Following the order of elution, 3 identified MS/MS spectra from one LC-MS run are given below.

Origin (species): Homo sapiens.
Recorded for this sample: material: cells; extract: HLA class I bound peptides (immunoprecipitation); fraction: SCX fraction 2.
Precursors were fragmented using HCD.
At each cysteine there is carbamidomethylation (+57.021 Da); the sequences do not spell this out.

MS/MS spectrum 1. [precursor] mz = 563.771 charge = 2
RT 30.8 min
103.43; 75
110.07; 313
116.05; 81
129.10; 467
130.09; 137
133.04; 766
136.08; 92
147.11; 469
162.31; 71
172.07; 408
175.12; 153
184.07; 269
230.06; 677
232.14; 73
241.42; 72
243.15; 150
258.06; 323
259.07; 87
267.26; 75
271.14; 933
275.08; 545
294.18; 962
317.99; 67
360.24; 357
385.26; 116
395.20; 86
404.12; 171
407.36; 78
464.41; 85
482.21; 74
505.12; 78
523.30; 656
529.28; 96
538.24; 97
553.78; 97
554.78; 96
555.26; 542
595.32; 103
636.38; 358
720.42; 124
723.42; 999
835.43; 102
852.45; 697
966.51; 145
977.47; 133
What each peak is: 147.11 y1 +K | 360.24 y3 +GR | 523.30 y4 +Y | 636.38 y5 +L | 723.42 y6 +S | 852.45 y7 +E | 966.51 y8 +N | 275.08 b2 +CN | 404.12 b3 +E | 129.10 y1-H2O | 130.09 y1-NH3 | 835.43 y7-NH3 | 258.06 b2-NH3 | 482.21 b8-NH3^2 | 133.04 a1 | 555.26 p-NH3^2 | 136.08 imm. Y
Peptide call: CNESLYGRK
Assignment confidence: very high, 99%
Mods: only the fixed ones
Monoisotopic mass: 1125.5237 Da
Bonds covered: 7 of 8

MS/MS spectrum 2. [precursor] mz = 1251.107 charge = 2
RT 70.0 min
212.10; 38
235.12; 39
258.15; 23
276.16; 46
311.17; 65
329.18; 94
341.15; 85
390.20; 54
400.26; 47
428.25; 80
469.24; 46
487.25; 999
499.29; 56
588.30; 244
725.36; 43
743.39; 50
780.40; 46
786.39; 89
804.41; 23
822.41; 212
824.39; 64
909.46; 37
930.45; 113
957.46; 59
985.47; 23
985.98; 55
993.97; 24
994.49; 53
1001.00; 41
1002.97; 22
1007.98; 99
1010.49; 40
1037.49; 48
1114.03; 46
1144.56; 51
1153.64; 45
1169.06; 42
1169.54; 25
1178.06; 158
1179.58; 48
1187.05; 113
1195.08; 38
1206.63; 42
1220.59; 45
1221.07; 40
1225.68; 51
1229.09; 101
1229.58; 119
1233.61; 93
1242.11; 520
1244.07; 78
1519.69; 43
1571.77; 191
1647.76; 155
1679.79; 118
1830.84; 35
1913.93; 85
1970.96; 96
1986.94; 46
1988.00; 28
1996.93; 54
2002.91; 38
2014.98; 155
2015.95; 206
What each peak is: 276.16 y2 +EK | 390.20 y3 +N | 487.25 y4 +P | 588.30 y5 +T | 725.36 y6 +H | 822.41 y7 +P | 909.46 y8 +S | 1010.49 y9 +T | 1571.77 y14 | 786.39 y14^2 | 1830.84 y17 +SGD | 2002.91 y19 +AT | 1037.49 y20^2 +A | 329.18 b3 +LTN | 428.25 b4 +V | 499.29 b5 +A | 930.45 b10 | 1679.79 b17 | 1913.93 b19 +PH | 957.46 b19^2 | 2014.98 b20 +T | 1007.98 b20^2 | 1178.06 b23^2 +PNE | 258.15 y2-H2O | 469.24 y4-H2O | 804.41 y7-H2O | 311.17 b3-H2O | 1996.93 b20-H2O | 1169.06 b23-H2O^2 | 1169.54 b23-NH3^2 | 400.26 a4 | 1242.11 p-H2O^2 | 212.10 internal-PN | 235.12 internal-PH | 341.15 internal-PNE
Peptide call: LTNVAATSGDGYRGQTSPHTPNEK
Assignment confidence: very high, 99%
Mods: none
Monoisotopic mass: 2500.1942 Da
Bonds covered: 14 of 23

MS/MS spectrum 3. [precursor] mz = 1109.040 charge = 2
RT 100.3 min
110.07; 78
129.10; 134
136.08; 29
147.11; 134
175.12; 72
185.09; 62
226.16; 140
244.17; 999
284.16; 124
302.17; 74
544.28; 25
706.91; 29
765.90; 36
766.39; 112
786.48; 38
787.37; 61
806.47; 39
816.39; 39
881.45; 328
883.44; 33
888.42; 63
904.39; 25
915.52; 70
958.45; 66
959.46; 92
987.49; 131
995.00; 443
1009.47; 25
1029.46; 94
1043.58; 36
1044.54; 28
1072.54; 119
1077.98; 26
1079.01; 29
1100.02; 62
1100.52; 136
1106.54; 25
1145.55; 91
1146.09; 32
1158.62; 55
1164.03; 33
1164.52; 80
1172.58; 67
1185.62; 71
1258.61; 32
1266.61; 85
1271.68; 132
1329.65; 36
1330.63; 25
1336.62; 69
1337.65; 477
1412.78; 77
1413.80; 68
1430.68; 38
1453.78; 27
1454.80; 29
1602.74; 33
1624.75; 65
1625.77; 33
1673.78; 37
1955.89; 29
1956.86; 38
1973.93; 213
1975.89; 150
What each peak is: 147.11 y1 +K | 244.17 y2 +P | 544.28 y5 +QGD | 904.39 y8 +CEA | 1258.61 y11 +LLQ | 1329.65 y12 +A | 1430.68 y13 +T | 1624.75 y15 +GH | 958.45 y17^2 +YQ | 302.17 b3 +TTV | 787.37 b7 | 888.42 b8 +T | 959.46 b9 +A | 1072.54 b10 +L | 1185.62 b11 +L | 1602.74 b14 +QCE | 1673.78 b15 +A | 1973.93 b18 +QGD | 129.10 y1-H2O | 226.16 y2-H2O | 185.09 b2-H2O | 284.16 b3-H2O | 1955.89 b18-H2O | 1956.86 b18-NH3 | 1100.02 p-H2O^2 | 1100.52 p-NH3^2 | 110.07 imm. H | 136.08 imm. Y
Peptide call: TTVYQGHTALLQCEAQGDPK
Assignment confidence: very high, 99%
Mods: only the fixed ones
Monoisotopic mass: 2216.0532 Da
Bonds covered: 12 of 19